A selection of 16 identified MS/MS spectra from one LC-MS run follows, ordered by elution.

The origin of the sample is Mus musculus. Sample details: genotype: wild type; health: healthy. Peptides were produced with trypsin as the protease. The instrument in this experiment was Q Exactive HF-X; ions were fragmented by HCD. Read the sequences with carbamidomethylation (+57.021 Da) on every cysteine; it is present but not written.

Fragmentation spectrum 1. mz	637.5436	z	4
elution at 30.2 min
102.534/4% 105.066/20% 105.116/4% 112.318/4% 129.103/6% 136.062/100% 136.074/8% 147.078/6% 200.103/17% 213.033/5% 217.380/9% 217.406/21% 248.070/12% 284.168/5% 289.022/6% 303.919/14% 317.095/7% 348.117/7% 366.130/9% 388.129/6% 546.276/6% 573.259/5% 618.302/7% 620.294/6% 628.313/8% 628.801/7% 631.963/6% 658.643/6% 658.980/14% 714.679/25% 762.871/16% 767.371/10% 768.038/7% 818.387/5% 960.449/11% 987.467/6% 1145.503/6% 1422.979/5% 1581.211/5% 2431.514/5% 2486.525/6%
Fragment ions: {"y2 +HK": 284.168, "y10": 1145.503, "y10^2": 573.259, "y14^2": 762.871, "y18^2": 987.467, "y18^3": 658.643, "y20^3 +PA": 714.679, "y22^3 +SA": 767.371, "b2 +SC": 248.070, "y1-H2O": 129.103, "y11-NH3^2": 628.801, "y15-NH3^2": 818.387, "b3-H2O": 317.095, "b4-H2O": 388.129, "int. PAPSHQ": 618.302, "immonium Y": 136.074}
Interpretation: SCSAPAPSHQPPGKPCSGPAYEHK
Estimated confidence: 0.90
Competing matches: nothing close
Modifications: only the fixed ones; Molecular formula: C108H163N33O35S2; Calculated mass: 2546.1431 Da; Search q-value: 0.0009; Protein: Properdin (Cfp, P11680); Precursor neutral mass: 2546.145 Da

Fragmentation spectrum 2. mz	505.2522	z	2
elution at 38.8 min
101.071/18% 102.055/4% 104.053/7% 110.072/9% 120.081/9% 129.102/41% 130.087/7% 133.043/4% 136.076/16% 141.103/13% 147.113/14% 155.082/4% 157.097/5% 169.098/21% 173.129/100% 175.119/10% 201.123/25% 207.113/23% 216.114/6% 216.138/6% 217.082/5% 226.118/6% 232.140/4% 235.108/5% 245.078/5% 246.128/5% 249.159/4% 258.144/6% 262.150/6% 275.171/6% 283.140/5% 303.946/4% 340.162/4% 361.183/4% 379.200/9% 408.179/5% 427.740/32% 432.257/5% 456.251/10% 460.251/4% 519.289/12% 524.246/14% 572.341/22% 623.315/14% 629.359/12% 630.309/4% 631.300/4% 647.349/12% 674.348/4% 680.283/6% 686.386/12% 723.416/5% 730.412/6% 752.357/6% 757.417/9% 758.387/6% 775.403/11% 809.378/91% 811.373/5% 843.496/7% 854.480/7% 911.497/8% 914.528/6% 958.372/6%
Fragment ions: {"y1 +R": 175.119, "y3 +GE": 361.183, "y4 +Y": 524.246, "y5 +V": 623.315, "y6 +E": 752.357, "y7 +G": 809.378, "b2 +TV": 201.123, "b3 +G": 258.144, "a2": 173.129, "immonium E": 102.055, "immonium Y": 136.076}
Interpretation: TVGEVYGER
Estimated confidence: 0.99
Competing matches: nothing close
Modifications: none; Molecular formula: C43H68N12O16; Calculated mass: 1008.4876 Da; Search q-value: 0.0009; Protein: Choline transporter-like protein 4 (Slc44a4, Q91VA1); Precursor neutral mass: 1008.490 Da
Another precursor seems to contribute: VGPANPSLQK/2 at m/z 505.79, with y1 147.113, b2 157.097, y2 275.171, y5 572.341, y6 686.386, y7 757.417, y9 911.497

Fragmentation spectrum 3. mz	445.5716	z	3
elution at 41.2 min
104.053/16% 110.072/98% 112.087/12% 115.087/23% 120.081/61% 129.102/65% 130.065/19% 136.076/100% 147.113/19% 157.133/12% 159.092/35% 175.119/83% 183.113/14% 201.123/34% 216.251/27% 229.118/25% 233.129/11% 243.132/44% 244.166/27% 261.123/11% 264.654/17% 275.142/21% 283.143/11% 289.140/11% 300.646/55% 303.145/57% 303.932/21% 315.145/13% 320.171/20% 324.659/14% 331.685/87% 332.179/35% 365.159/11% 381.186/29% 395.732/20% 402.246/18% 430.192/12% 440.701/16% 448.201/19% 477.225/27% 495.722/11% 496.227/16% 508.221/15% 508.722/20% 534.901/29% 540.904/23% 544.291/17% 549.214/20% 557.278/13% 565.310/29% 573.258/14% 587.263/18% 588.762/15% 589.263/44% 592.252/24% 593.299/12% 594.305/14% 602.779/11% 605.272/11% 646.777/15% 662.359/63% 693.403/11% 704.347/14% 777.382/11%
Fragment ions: {"y1 +K": 147.113, "y6": 693.403, "y7^2 +P": 395.732, "b3 +YFH": 448.201, "y1-H2O": 129.102, "y2-NH3": 201.123, "b3-H2O": 430.192, "a2": 283.143, "immonium H": 110.072, "immonium F": 120.081, "immonium Y": 136.076}
Interpretation: YFHPPPHLQAK
Estimated confidence: 0.90
Competing matches: nothing close
Modifications: none; Molecular formula: C65H91N17O14; Calculated mass: 1333.6931 Da; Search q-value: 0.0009; Protein: Muscleblind-like protein 3 (Mbnl3, Q8R003); Precursor neutral mass: 1333.693 Da

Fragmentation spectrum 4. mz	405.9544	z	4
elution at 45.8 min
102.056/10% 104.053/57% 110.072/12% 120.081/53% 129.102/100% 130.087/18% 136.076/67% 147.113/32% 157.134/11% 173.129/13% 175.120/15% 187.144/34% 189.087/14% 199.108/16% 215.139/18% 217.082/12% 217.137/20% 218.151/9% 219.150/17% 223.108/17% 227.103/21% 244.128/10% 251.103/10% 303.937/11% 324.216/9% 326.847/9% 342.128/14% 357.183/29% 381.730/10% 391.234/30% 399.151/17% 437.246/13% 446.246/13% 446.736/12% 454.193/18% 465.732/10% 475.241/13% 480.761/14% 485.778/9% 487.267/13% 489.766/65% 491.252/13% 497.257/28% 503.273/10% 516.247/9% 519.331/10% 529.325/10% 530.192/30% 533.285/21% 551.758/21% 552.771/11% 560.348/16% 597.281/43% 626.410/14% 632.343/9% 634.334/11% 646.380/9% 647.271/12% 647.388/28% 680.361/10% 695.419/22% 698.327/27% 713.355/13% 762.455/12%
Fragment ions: {"y1 +K": 147.113, "y3 +PF": 391.234, "y4 +K": 519.331, "y5^2 +K": 324.216, "y6 +D": 762.455, "y6^2": 381.730, "y7^2 +E": 446.246, "y8^2 +S": 489.766, "y8^3": 326.847, "y13^3": 497.257, "b5": 530.192, "y1-H2O": 129.102, "y1-NH3": 130.087, "y7-H2O^2": 437.246, "y8-H2O^2": 480.761, "int. PED": 342.128, "int. PEDG": 399.151, "immonium E": 102.056, "immonium M": 104.053, "immonium F": 120.081}
Interpretation: MPEDGLSEDKKPFK
Estimated confidence: 0.99
Competing matches: nothing close
Modifications: none; Molecular formula: C71H113N17O24S; Calculated mass: 1619.7865 Da; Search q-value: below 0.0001; Protein: Caldesmon 1 (Cald1, E9QA15); Precursor neutral mass: 1619.788 Da

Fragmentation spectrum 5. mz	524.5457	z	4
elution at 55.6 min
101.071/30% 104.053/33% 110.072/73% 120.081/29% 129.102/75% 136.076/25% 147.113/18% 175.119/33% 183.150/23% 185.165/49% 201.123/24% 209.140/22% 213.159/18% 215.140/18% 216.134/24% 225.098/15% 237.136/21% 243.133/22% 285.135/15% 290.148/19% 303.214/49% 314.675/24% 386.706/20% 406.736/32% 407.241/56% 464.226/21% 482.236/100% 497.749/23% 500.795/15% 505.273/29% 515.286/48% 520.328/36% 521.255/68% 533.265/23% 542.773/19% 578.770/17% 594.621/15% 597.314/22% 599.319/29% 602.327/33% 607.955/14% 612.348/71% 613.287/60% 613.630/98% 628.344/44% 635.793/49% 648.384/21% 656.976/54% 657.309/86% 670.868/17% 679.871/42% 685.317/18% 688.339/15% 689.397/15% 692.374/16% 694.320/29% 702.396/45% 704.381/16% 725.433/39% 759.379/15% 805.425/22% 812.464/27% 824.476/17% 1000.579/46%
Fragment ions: {"y1 +R": 175.119, "y2 +K": 303.214, "y4 +SD": 505.273, "y6 +AL": 689.397, "y9 +PLT": 1000.579, "y9^2": 500.795, "y13^2": 702.396, "b2 +HS": 225.098, "b5 +ISG": 482.236, "b6^2 +P": 290.148, "b7 +I": 692.374, "b5-H2O": 464.226, "immonium H": 110.072}
Interpretation: HSISGPISTSKPLTALSDKR
Estimated confidence: 0.90
Competing matches: nothing close
Modifications: none; Molecular formula: C90H155N27O30; Calculated mass: 2094.1433 Da; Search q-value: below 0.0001; Protein: Cytospin-A (Specc1l, Q2KN98); Precursor neutral mass: 2094.154 Da

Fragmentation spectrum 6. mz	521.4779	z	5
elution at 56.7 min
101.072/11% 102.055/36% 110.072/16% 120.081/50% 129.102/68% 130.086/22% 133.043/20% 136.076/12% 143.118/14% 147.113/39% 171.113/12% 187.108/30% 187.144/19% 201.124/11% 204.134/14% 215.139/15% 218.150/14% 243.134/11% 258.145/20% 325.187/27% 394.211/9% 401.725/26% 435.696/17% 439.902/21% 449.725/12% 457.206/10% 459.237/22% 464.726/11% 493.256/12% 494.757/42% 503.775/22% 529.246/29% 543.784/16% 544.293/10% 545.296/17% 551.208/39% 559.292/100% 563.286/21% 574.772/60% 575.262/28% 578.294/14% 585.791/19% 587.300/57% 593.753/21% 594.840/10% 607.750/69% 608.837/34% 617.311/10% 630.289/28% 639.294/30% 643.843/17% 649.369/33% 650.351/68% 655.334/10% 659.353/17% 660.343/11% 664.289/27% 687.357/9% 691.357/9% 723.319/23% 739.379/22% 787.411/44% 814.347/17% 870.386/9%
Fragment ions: {"y1 +K": 147.113, "y6": 787.411, "y6^2": 394.211, "y9^2 +GLE": 543.784, "y10^2 +S": 587.300, "y11^2 +I": 643.843, "b10^2": 559.292, "b12^2 +VT": 659.353, "b12^3": 439.902, "y1-H2O": 129.102, "y1-NH3": 130.086, "y7-H2O^2": 449.725, "y10-H2O^2": 578.294, "b12-H2O^2": 650.351, "int. ISG": 258.145, "immonium Q": 101.072, "immonium E": 102.055, "immonium H": 110.072, "immonium Y": 136.076}
Interpretation: VVRVPGHEDQVTISGLEPDHKYK
Estimated confidence: 0.90
Competing matches: nothing close
Modifications: none; Molecular formula: C115H183N33O36; Calculated mass: 2602.3503 Da; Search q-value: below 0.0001; Precursor neutral mass: 2602.353 Da

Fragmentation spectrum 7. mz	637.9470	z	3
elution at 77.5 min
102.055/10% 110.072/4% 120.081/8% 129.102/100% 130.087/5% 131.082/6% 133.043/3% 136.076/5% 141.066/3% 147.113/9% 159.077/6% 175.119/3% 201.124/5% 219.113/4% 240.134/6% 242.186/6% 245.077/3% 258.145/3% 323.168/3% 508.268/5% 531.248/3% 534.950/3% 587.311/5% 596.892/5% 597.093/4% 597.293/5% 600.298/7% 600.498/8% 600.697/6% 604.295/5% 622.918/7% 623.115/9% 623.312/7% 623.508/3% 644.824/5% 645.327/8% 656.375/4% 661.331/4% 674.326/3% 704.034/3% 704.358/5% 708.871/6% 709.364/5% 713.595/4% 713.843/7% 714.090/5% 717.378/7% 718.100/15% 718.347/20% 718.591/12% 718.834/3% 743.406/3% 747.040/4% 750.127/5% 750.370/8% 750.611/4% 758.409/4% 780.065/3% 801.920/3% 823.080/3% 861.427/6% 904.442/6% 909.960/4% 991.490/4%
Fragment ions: {"y1 +R": 175.119, "y3 +FW": 508.268, "y4 +H": 645.327, "y4^2": 323.168, "y5 +L": 758.409, "a1": 133.043, "immonium E": 102.055, "immonium H": 110.072, "immonium F": 120.081}
Interpretation: CKENCEGFELHFWR
Estimated confidence: 0.90
Competing matches: nothing close
Modifications: only the fixed ones; Molecular formula: C84H118N24O24S2; Calculated mass: 1910.8192 Da; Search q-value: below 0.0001; Precursor neutral mass: 1910.819 Da

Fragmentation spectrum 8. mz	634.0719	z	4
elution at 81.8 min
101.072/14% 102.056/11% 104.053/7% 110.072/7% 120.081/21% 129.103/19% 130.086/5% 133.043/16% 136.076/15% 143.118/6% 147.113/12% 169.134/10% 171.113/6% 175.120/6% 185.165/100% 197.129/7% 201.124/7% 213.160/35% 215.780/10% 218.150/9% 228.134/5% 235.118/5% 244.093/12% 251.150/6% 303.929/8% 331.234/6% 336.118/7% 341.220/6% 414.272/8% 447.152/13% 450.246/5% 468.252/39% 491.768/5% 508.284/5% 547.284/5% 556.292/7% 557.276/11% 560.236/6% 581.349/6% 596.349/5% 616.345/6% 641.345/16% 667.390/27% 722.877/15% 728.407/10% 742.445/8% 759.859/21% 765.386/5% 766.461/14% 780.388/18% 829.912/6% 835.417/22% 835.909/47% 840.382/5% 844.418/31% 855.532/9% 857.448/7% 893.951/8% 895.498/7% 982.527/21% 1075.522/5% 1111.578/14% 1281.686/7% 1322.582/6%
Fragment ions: {"y1 +K": 147.113, "y4 +PHS": 468.252, "y5 +I": 581.349, "y6 +F": 728.407, "y7 +E": 857.448, "y9 +SM": 1075.522, "y11 +SC": 1322.582, "y13^2 +PV": 759.859, "b2^2 +KK": 129.103, "b7": 742.445, "b8 +L": 855.532, "b9^2 +C": 508.284, "y1-NH3": 130.086, "y4-H2O": 450.246, "b12-NH3": 1281.686, "b12-NH3^2": 641.345, "b15-H2O^2": 829.912, "immonium E": 102.056, "immonium M": 104.053, "immonium H": 110.072, "immonium F": 120.081, "immonium C(cam)": 133.043}
Interpretation: KKLDSLGLCPVSCSMEFIPHSK
Estimated confidence: 0.99
Competing matches: nothing close
Modifications: only the fixed ones; Molecular formula: C110H181N29O33S3; Calculated mass: 2532.2539 Da; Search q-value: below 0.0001; Protein: Translational activator of cytochrome c oxidase 1 (Taco1, Q8K0Z7); Precursor neutral mass: 2532.258 Da
Another precursor seems to contribute: LVQDYGLESEVAQHLAK/3 at m/z 634.00, with b2 213.160, y2 218.150, y3 331.234, b3 341.220, y5 596.349, y6 667.390, y7 766.461, y8 895.498, y9 982.527, y10 1111.578

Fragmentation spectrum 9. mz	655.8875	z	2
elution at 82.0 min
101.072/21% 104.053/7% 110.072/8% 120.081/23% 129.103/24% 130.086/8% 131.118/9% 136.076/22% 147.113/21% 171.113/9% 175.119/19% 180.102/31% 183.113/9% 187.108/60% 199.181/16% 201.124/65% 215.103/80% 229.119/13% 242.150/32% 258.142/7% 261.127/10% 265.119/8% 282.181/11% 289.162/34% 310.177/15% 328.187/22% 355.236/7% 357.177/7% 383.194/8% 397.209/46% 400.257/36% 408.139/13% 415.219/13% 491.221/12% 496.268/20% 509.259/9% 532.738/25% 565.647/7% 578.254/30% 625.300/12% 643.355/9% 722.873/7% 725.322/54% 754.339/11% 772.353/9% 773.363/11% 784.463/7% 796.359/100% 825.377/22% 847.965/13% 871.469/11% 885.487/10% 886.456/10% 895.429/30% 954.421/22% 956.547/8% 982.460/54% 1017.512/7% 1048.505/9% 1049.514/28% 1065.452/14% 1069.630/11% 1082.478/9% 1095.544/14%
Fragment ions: {"y1 +K": 147.113, "y4 +PGV": 400.257, "y8": 784.463, "y10 +AT": 956.547, "y11 +L": 1069.630, "b2 +LQ": 242.150, "b3 +L": 355.236, "y1-H2O": 129.103, "y1-NH3": 130.086, "immonium Q": 101.072}
Interpretation: LQLATGLVDPGVK
Estimated confidence: 0.90
Competing matches: nothing close
Modifications: none; Molecular formula: C59H103N15O18; Calculated mass: 1309.7606 Da; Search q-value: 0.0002; Protein: tRNA endonuclease ANKZF1 (Ankzf1, Q80UU1); Precursor neutral mass: 1309.760 Da
Another precursor seems to contribute: DVLSVAFSSDNR/2 at m/z 655.32, with y1 175.119, b2 215.103, y2 289.162, b3 328.187, b4 415.219, y4 491.221, y5 578.254, y6 725.322, y7 796.359, y8 895.429, y9 982.460, y10 1095.544

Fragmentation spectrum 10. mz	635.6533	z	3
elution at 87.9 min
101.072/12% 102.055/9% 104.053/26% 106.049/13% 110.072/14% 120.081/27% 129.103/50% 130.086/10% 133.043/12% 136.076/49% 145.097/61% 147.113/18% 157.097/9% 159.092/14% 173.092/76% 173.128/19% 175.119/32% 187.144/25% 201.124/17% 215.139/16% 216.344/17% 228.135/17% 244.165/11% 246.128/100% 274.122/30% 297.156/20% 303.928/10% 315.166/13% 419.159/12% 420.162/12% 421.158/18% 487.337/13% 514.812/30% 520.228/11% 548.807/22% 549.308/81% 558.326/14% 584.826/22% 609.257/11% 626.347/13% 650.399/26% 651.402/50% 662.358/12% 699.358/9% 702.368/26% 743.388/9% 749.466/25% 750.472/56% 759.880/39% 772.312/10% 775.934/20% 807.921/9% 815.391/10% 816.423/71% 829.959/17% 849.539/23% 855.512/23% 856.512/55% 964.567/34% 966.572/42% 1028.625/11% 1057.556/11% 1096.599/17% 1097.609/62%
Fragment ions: {"y1 +K": 147.113, "y13^2": 702.368, "y14^2 +D": 759.880, "y15^2 +L": 816.423, "b2 +CI": 274.122, "y1-H2O": 129.103, "y1-NH3": 130.086, "a1": 133.043, "a2": 246.128, "immonium E": 102.055, "immonium W": 159.092}
Interpretation: CILDSELEGIRGAGTWK
Estimated confidence: 0.90
Competing matches: nothing close
Modifications: only the fixed ones; Molecular formula: C82H133N23O27S; Calculated mass: 1903.9462 Da; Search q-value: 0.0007; Protein: 2-amino-3-ketobutyrate coenzyme A ligase, mitochondrial (Gcat, O88986); Precursor neutral mass: 1903.938 Da

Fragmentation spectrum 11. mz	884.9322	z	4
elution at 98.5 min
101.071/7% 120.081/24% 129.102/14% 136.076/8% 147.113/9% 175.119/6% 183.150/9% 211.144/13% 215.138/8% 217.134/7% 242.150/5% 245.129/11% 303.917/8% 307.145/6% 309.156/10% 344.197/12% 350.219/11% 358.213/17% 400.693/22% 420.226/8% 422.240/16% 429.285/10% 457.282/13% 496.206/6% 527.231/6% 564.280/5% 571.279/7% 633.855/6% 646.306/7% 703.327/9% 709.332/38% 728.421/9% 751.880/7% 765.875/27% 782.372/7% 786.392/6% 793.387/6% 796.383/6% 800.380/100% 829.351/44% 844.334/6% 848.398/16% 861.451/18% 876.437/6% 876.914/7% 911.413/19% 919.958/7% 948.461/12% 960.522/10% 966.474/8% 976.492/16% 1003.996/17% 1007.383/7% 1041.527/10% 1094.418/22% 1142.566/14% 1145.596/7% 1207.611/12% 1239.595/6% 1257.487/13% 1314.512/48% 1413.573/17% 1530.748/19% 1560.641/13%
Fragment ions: {"y1 +K": 147.113, "y6": 646.306, "y7 +G": 703.327, "y8 +P": 800.380, "y8^2": 400.693, "y10 +LQ": 1041.527, "y11 +T": 1142.566, "y15^2": 793.387, "y19^2": 1003.996, "b7": 796.383, "b10^2 +PFT": 571.279, "b12^2 +FE": 709.332, "b13 +I": 1530.748, "b13^2": 765.875, "b16^2 +PPN": 919.958, "b17^2 +L": 976.492, "y1-H2O": 129.102, "y8-H2O": 782.372, "y9-NH3": 911.413, "b22-H2O^2": 1239.595, "int. TL": 215.138, "int. PF-CO": 217.134, "int. LQ": 242.150, "int. PF": 245.129, "int. PPN": 309.156, "int. IPPN": 422.240, "int. PGPED": 496.206, "immonium Q": 101.071, "immonium F": 120.081}
Interpretation: KLGEHACPFTFEIPPNLPCSVTLQPGPEDTGK
Estimated confidence: 0.90
Competing matches: nothing close
Modifications: only the fixed ones; Molecular formula: C157H242N40O49S2; Calculated mass: 3535.7116 Da; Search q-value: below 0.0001; Protein: Beta-arrestin-1 (Arrb1, Q8BWG8); Precursor neutral mass: 3535.700 Da
Another precursor seems to contribute: LPFVGYSYCCMAFR/2 at m/z 885.89, with y1 175.119, b2 211.144, b3 358.213, b4 457.282, y8 1094.418, y9 1257.487, y10 1314.512, y11 1413.573, y12 1560.641

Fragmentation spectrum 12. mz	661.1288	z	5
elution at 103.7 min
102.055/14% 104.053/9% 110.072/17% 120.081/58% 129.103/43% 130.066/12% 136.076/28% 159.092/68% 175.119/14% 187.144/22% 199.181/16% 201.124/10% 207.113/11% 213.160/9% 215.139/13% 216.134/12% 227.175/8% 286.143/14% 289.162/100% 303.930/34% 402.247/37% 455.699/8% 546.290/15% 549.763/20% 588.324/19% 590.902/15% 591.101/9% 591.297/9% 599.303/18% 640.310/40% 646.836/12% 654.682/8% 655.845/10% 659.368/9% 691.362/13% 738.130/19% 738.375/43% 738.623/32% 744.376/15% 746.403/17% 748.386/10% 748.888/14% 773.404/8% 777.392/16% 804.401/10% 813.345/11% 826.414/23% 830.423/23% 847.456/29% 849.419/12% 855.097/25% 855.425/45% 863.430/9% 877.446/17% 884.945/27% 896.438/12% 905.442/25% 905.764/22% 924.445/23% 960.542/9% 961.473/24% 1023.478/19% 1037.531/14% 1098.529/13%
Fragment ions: {"y1 +R": 175.119, "y3 +GG": 289.162, "y4 +L": 402.247, "y5 +W": 588.324, "y7 +GQ": 773.404, "y8 +G": 830.423, "y9 +M": 961.473, "y10 +H": 1098.529, "y10^2": 549.763, "y11^2 +V": 599.303, "y12^2 +I": 655.845, "y13^2 +A": 691.362, "y14^2 +N": 748.386, "y23^3": 855.097, "b2 +SK": 216.134, "b6": 640.310, "b8 +VS": 826.414, "b25^3": 905.442, "y15-NH3^2": 804.401, "int. IV": 213.160, "immonium E": 102.055, "immonium M": 104.053, "immonium H": 110.072, "immonium F": 120.081, "immonium Y": 136.076, "immonium W": 159.092, "y14^2 M+1": 748.888, "y23^3 M+1": 855.425}
Interpretation: SKGYGFVSFYNKLDAENAIVHMGGQWLGGR
Estimated confidence: 0.99
Competing matches: nothing close
Modifications: none; Molecular formula: C150H221N41O42S; Calculated mass: 3300.6139 Da; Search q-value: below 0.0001; Protein: Nucleolysin TIAR (Tial1, P70318); Precursor neutral mass: 3300.608 Da

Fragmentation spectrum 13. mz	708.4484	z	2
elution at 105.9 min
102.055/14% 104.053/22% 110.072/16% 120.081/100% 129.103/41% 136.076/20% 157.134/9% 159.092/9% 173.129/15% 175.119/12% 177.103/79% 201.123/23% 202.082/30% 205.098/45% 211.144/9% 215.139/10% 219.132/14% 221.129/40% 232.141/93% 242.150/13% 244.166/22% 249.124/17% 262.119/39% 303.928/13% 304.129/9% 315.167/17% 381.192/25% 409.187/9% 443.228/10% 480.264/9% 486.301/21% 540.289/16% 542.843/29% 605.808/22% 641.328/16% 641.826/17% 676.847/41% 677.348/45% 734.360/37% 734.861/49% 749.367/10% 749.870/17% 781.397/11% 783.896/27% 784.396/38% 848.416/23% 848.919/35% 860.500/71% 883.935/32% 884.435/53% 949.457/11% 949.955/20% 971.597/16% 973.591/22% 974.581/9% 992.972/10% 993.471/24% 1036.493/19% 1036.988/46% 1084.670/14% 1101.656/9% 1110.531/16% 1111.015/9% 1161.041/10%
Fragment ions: {"y2 +TV": 219.132, "b2 +IP": 211.144, "b9": 971.597, "b9^2": 486.301, "b10 +L": 1084.670, "b10^2": 542.843, "y2-H2O": 201.123, "immonium E": 102.055}
Interpretation: IPLKPPPVELLTV
Estimated confidence: 0.90
Competing matches: nothing close
Modifications: none; Molecular formula: C69H118N14O17; Calculated mass: 1414.8799 Da; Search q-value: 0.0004; Protein: Nucleoporin NUP42 (Nup42, Q8CIC2); Precursor neutral mass: 1414.882 Da

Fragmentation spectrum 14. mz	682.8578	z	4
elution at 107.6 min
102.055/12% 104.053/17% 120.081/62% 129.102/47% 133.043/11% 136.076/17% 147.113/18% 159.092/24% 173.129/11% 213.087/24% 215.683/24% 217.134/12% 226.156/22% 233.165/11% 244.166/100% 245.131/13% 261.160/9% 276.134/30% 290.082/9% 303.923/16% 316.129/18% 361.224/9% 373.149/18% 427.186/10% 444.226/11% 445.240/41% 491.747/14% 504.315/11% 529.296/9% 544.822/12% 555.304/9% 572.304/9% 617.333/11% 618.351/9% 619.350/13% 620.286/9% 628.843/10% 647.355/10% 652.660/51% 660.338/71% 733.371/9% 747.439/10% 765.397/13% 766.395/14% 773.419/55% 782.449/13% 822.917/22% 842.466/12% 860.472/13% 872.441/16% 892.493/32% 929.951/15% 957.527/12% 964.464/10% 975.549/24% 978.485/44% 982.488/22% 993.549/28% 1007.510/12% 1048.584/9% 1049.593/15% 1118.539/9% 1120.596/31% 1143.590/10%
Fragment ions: {"y1 +K": 147.113, "y4 +PNS": 445.240, "y9": 957.527, "y10 +W": 1143.590, "y10^2": 572.304, "y11^2 +L": 628.843, "y13^2 +CL": 765.397, "y14^2 +D": 822.917, "y15^2 +V": 872.441, "y16^2 +D": 929.951, "y17^3 +P": 652.660, "b2 +KP": 226.156, "b5 +TTT": 529.296, "b6 +M": 660.338, "b7 +I": 773.419, "b17^2": 978.485, "y1-H2O": 129.102, "int. PDVD": 427.186, "immonium M": 104.053, "immonium C(cam)": 133.043, "immonium W": 159.092}
Interpretation: KPTTTMIPDVDCLLWAIGRDPNSK
Estimated confidence: 0.90
Competing matches: nothing close
Modifications: only the fixed ones; Molecular formula: C119H194N32O37S2; Calculated mass: 2727.3724 Da; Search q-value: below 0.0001; Protein: Glutathione reductase, mitochondrial (Gsr, P47791); Precursor neutral mass: 2727.402 Da
Another precursor seems to contribute: AGFLDLKDFLPK/2 at m/z 682.39, with y2 244.166, b3 276.134, y4 504.315, b6 617.333, y6 747.439, y8 975.549, b10 1120.596

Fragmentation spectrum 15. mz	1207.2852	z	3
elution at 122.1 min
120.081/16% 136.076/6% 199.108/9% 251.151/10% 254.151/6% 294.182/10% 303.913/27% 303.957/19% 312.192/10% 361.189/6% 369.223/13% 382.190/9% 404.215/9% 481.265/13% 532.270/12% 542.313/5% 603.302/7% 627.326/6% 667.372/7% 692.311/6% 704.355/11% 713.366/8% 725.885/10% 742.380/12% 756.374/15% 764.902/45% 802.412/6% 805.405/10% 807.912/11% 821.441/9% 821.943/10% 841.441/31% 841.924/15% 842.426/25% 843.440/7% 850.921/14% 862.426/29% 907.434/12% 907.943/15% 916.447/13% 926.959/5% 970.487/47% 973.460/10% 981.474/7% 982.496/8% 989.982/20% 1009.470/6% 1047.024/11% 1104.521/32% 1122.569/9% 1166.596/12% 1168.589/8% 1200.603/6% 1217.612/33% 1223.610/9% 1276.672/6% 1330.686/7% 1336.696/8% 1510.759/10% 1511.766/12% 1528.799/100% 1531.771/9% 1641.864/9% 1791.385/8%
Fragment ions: {"y3 +QEK": 404.215, "y4 +Q": 532.270, "y5 +A": 603.302, "y6 +T": 704.355, "y7 +T": 805.405, "y8 +G": 862.426, "y10 +NQ": 1104.521, "y11 +L": 1217.612, "y12 +L": 1330.686, "y14 +PT": 1528.799, "y14^2": 764.902, "y15 +I": 1641.864, "y15^2": 821.441, "b2 +LH": 251.151, "b3 +M": 382.190, "b4 +V": 481.265, "b6 +NF": 742.380, "b7 +V": 841.441, "b8 +E": 970.487, "b10 +PV": 1166.596, "b11 +G": 1223.610, "b12 +L": 1336.696, "b13^2 +N": 725.885, "b15^2 +YS": 850.921, "b16^2 +M": 916.447, "b17^2 +F": 989.982, "y9-NH3": 973.460, "y11-NH3": 1200.603, "y14-H2O": 1510.759, "y14-NH3": 1511.766, "y14-NH3^2": 756.374, "b15-H2O^2": 841.924, "b15-NH3^2": 842.426, "b16-H2O^2": 907.434, "b16-NH3^2": 907.943, "b17-NH3^2": 981.474, "int. PT": 199.108, "int. PVG": 254.151, "int. IPT-H2O": 294.182, "int. IPT": 312.192, "int. VNF": 361.189, "int. PTLLNQ": 667.372, "immonium F": 120.081, "immonium Y": 136.076, "y15^2 M+1": 821.943}
Interpretation: LHMVNFVEPVGLNYSMFIPTLLNQGTTAQQEK
Estimated confidence: 0.99
Competing matches: nothing close
Modifications: none; Molecular formula: C163H255N41O48S2; Calculated mass: 3618.8215 Da; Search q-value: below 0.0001; Protein: Peroxisomal acyl-coenzyme A oxidase 1 (Acox1, Q9R0H0); Precursor neutral mass: 3618.834 Da

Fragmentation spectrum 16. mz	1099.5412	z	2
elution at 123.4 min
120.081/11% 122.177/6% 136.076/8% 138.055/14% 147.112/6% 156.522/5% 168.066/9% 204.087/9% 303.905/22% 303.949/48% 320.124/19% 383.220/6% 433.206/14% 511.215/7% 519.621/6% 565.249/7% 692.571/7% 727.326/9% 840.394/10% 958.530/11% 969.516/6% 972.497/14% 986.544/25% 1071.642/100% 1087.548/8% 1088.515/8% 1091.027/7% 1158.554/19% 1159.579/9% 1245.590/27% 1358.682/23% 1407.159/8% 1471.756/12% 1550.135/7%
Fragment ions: {"y3 +AHR": 383.220, "y9": 972.497, "y10 +D": 1087.548, "y11 +A": 1158.554, "y12 +S": 1245.590, "y13 +L": 1358.682, "y14 +L": 1471.756, "b3 +DGF": 320.124, "b4 +L": 433.206, "b7 +MYL": 840.394, "precursor-NH3^2": 1091.027, "immonium F": 120.081, "immonium Y": 136.076}
Interpretation: DGFLMYLLSADGNAFSLAHR
Estimated confidence: 0.90
Competing matches: nothing close
Modifications: none; Molecular formula: C99H148N26O29S; Calculated mass: 2197.0626 Da; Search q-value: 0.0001; Protein: 1-phosphatidylinositol 4,5-bisphosphate phosphodiesterase delta-1 (Plcd1, Q8R3B1); Precursor neutral mass: 2197.068 Da